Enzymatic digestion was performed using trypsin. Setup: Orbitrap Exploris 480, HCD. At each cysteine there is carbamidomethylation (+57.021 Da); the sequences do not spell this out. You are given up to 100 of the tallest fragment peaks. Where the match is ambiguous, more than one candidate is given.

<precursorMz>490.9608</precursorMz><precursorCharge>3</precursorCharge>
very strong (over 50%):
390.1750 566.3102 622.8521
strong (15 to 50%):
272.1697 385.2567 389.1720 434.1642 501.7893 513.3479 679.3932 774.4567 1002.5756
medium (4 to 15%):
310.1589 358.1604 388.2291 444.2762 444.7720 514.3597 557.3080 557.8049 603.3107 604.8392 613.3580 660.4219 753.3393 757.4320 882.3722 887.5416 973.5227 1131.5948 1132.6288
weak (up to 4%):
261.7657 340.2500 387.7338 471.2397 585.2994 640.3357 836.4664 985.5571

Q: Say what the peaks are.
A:
y2 +PR: 272.1697
y3 +L: 385.2567
y4 +K: 513.3479
y5 +F: 660.4219
y6 +N: 774.4567
y6^2+: 387.7338
y7 +L: 887.5416
y7^2+: 444.2762
y8 +D: 1002.5756
y8^2+: 501.7893
y9 +E: 1131.5948
y9^2+: 566.3102
y10^2+ +I: 622.8521
y11^2+ +L: 679.3932
y6-NH3: 757.4320
y8-NH3: 985.5571
y9-H2O^2+: 557.3080
y9-NH3^2+: 557.8049
int IED: 358.1604

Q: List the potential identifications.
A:
1. LLIEDLNFKLPR, 99%

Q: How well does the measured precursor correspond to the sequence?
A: The expected m/z is 490.9608, making the error 0.0 ppm.

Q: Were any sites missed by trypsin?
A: 1 in total, after K9.